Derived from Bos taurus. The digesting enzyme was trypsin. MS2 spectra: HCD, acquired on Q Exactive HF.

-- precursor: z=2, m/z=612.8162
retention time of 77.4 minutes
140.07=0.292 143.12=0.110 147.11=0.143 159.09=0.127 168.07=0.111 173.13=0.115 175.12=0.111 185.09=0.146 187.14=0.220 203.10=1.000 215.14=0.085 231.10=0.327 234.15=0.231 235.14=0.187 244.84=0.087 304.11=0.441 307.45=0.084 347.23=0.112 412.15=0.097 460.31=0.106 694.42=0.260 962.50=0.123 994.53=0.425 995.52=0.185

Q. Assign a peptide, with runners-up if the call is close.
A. TEGGWSFLLSK
Confidence: firm, 99%

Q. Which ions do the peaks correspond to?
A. [(147.11, "y1"), (234.15, "y2"), (347.23, "y3"), (460.31, "y4"), (694.42, "y6"), (994.53, "y9"), (231.10, "b2"), (203.10, "a2"), (159.09, "W immonium")]

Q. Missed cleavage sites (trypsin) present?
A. Count: 0.

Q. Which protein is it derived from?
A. Leucyl-cystinyl aminopeptidase (LNPEP, A0A3Q1MG97), residues 900 to 910.

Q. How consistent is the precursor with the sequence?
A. By calculation the m/z is 612.8166, which means an error of -0.6 ppm.